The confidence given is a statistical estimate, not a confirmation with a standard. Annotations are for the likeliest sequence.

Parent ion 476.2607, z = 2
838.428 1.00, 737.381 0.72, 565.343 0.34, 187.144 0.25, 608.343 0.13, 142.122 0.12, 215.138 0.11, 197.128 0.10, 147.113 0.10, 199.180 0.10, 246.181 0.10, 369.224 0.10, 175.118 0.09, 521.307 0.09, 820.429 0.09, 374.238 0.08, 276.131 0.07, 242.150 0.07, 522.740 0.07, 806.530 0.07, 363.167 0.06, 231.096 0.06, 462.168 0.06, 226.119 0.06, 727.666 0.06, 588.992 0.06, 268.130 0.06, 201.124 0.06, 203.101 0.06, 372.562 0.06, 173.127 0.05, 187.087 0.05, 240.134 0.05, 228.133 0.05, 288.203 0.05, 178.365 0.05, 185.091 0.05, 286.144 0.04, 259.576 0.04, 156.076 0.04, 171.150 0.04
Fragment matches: y1 147.113, a2 187.144, b2-H2O 197.128, internal TE-CO 203.101, b2 215.138, internal QV 228.133, internal TE 231.096, y2 246.181, internal FQ 276.131, internal SFQ 363.167, y3 374.238, y4 521.307, y5 608.343, y6 737.381, y7 838.428
Leading candidate: ITESFQVK
Confidence in the match: 0.99
Other contenders: nothing close
Chemical formula: C43H70N10O14; Calculated mass: 950.5073 Da; Mass error: -0.5 ppm; Matched intensity: 61%; Bonds covered: 7 of 7; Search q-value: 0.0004; Organism: Homo sapiens

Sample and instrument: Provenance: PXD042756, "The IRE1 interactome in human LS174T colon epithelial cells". Species sampled: Homo sapiens. Recorded for this sample: strain: LS174T; material: colon epithelial cell line. The digesting enzyme was trypsin. Measurements were performed with Q Exactive as the instrument. Charge deconvolution was applied to those fragments whose charge was readable.